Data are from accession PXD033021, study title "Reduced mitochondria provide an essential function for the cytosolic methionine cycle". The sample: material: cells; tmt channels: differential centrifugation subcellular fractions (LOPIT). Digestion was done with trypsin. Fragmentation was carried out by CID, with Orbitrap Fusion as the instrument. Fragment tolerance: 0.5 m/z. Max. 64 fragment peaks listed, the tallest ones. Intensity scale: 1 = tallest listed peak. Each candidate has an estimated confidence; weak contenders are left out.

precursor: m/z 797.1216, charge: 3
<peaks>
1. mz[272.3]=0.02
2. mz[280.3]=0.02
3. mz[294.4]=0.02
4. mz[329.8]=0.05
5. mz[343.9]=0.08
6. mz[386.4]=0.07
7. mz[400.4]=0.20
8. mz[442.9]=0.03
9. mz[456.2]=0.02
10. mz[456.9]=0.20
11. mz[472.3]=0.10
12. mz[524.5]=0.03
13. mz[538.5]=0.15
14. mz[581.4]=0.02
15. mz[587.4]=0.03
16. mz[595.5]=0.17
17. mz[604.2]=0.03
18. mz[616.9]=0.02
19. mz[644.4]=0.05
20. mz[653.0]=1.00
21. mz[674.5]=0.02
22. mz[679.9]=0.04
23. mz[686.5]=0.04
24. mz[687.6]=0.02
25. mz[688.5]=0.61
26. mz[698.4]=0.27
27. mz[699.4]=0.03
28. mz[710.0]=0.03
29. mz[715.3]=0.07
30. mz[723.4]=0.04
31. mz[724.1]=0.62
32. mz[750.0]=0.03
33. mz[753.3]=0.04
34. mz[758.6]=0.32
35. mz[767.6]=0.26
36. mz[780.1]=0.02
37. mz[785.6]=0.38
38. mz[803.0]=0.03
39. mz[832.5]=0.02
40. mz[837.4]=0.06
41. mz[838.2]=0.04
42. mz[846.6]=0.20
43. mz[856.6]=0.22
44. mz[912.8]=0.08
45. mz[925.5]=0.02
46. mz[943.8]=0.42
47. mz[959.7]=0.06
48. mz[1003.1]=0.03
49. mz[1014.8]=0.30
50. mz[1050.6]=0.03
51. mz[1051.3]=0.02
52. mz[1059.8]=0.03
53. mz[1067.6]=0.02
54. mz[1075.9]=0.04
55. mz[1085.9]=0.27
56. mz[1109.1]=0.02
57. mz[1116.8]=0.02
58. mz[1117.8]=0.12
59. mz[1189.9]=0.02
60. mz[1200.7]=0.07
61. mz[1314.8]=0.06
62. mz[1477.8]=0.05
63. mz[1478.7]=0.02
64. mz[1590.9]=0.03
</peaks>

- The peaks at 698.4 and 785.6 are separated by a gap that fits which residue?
  It works out to 87.2, which fits serine (S) (residue mass 87.0).

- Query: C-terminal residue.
  That is arginine (R).

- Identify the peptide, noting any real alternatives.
  (tmt)-K(tmt)VIIYNDAASASPESLPR
Probability: 0.99

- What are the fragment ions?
  y2 = 272.3, b2 2+ = 343.9, b3 2+ = 400.4, b4 2+ = 456.9, y4 or y9 2+ = 472.3, b5 2+ = 538.5, b1 = 587.4, b6 2+ = 595.5, b7 2+ = 653.0, b2 = 686.5, b2 iso1 = 687.6, b8 2+ = 688.5, y6 = 698.4, y6 iso1 = 699.4, b9 2+ = 724.1, b10-H2O 2+ = 758.6, b10 2+ or y7-H2O = 767.6, y7 = 785.6, b12 2+ = 846.6, y8 = 856.6, b4 = 912.8, y9 = 943.8, b14 2+ = 959.7, b15 2+ = 1003.1, y10 = 1014.8, b16 2+ = 1059.8, b5 = 1075.9, y11 = 1085.9, b6 = 1189.9, y12 = 1200.7, y13 = 1314.8, y14 = 1477.8, y14 iso1 = 1478.7, y15 = 1590.9

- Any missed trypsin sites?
  missed=1; after K1.

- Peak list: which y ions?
  y2, y6, y7, y8, y9, y10, y11, y12, y13, y14 and y15.